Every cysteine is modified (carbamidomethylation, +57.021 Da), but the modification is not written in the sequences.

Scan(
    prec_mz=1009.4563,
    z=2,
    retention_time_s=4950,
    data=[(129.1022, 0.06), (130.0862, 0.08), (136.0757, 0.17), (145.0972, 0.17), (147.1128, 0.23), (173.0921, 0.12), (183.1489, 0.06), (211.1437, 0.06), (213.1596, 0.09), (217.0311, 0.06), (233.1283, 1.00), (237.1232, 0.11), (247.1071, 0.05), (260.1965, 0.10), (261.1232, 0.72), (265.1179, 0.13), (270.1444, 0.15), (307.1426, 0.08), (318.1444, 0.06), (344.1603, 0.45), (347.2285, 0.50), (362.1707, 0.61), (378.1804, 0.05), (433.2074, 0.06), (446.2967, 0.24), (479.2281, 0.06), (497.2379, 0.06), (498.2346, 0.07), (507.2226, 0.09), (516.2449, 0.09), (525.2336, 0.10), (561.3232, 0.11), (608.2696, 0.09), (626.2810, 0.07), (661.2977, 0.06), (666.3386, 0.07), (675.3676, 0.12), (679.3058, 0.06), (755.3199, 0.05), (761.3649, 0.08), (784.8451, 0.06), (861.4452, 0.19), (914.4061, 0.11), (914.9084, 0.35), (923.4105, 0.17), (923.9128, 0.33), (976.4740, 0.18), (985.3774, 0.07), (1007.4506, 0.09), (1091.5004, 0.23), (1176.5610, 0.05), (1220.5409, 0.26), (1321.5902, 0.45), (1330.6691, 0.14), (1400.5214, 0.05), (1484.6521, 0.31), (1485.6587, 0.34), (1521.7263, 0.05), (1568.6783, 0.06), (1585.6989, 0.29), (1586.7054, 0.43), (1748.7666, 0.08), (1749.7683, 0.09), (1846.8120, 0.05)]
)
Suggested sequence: TAPYTYTEDDWNDVSIK (99%)
Modified residues: none; Molecular formula: C90H128N20O33; Intensity explained: 83%; Bond coverage: 15 of 16; Order not fixed by the main ion series: T1-A2
Annotation:
* 147.11 = y1
* 260.20 = y2
* 347.23 = y3
* 446.30 = y4
* 561.32 = y5
* 675.37 = y6
* 861.45 = y7
* 976.47 = y8
* 1091.50 = y9
* 1220.54 = y10
* 1321.59 = y11
* 661.30 = y11^2
* 1484.65 = y12
* 1585.70 = y13
* 1748.77 = y14
* 923.41 = y15^2
* 173.09 = b2
* 270.14 = b3
* 433.21 = b4
* 129.10 = y1-H2O
* 130.09 = y1-NH3
* 1568.68 = y13-NH3
* 784.85 = y13-NH3^2
* 914.41 = y15-H2O^2
* 516.24 = b5-H2O
* 679.31 = b6-H2O
* 145.10 = a2
* 233.13 = internal PY-CO
* 237.12 = internal YT-CO
* 247.11 = internal YT-H2O
* 261.12 = internal PY
* 265.12 = internal YT
* 344.16 = internal PYT-H2O
* 362.17 = internal PYT
* 525.23 = internal PYTY
* 626.28 = internal PYTYT
* 755.32 = internal PYTYTE
* 136.08 = immonium Y
* 923.91 = y15^2+i
* 1485.66 = y12+i
* 1586.71 = y13+i
* 1749.77 = y14+i

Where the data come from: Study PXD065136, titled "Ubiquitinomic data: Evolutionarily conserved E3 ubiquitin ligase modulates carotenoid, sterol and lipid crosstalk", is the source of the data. The sample was sourced from Phaffia rhodozyma. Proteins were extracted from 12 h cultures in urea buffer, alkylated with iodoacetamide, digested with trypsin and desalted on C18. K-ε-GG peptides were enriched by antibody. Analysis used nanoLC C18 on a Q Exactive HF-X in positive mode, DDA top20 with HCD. Conditions of this sample: strain: CBS 6938; genotype: wild type; material: cells; time: 12 h culture; extract: K-ε-GG ubiquitin remnant peptide enrichment. The proteins underwent trypsin digestion. The instrument was Q Exactive HF-X, and the fragmentation method was HCD.